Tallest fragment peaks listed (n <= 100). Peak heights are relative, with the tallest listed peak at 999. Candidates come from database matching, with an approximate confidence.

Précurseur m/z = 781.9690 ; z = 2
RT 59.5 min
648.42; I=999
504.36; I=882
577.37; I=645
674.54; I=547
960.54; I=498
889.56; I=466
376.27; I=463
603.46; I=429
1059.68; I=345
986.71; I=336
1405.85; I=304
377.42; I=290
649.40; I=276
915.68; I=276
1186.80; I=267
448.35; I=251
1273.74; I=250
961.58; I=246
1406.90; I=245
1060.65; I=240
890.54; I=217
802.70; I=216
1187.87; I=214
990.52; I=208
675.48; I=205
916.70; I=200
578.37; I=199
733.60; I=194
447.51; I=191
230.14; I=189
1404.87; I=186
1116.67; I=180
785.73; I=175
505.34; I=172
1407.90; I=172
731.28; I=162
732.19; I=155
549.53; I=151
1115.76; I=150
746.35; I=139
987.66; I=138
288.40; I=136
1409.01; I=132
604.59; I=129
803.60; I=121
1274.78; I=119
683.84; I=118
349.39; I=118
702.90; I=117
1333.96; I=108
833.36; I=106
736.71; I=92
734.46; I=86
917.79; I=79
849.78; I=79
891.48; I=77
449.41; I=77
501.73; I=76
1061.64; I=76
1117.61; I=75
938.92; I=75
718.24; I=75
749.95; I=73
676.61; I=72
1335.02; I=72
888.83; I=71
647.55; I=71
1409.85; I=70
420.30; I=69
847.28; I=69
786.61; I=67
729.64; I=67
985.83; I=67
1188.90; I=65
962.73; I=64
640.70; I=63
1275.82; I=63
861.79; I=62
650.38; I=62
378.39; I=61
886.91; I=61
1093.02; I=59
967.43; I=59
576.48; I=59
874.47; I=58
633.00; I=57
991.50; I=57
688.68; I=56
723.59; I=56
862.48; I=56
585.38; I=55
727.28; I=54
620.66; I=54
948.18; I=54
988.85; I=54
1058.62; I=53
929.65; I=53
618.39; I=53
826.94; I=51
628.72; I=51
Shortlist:
1. [TMT6plex]-FAEALQAVGAK[TMT6plex]	99%
Molecular formula: C66[13C]8H121N15[15N]2O19
Monoisotopic mass: 1561.9234 Da
Matched intensity: 61%
Backbone bonds with an ion: 10 of 10
Taxon: Pelagomonas calceolata
Labelled peaks: 349.39: a1, 376.27: y1, 420.30: a2, 447.51: y2, 448.35: b2, 449.41: b2 isotope, 504.36: y3, 505.34: y3 isotope, 549.53: a3 or y9-H2O 2+, 577.37: b3, 578.37: b3 isotope, 603.46: y4, 604.59: y4 isotope, 648.42: b4, 649.40: b4 isotope, 674.54: y5, 675.48: y5 isotope, 802.70: y6, 803.60: y6 isotope, 889.56: b6, 890.54: b6 isotope, 915.68: y7, 916.70: y7 isotope, 960.54: b7, 961.58: b7 isotope, 986.71: y8, 987.66: y8 isotope, 1059.68: b8, 1060.65: b8 isotope, 1115.76: y9, 1116.67: b9, 1117.61: b9 isotope, 1186.80: y10, 1187.87: y10 isotope

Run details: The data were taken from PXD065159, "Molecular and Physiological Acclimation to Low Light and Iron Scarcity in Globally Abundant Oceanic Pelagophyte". Origin (species): Pelagomonas calceolata. Conditions of this sample: strain: CCMP1756; material: cells; medium: Aquil synthetic seawater; mixed conditions: iron replete, deplete and resupply at high and low light, day and night, plus pooled reference; fraction: 9. The protease used was trypsin. The instrument in this experiment was LTQ Orbitrap Velos; ions were fragmented by CID. Fragment masses are of low resolution, good to about 0.5 m/z.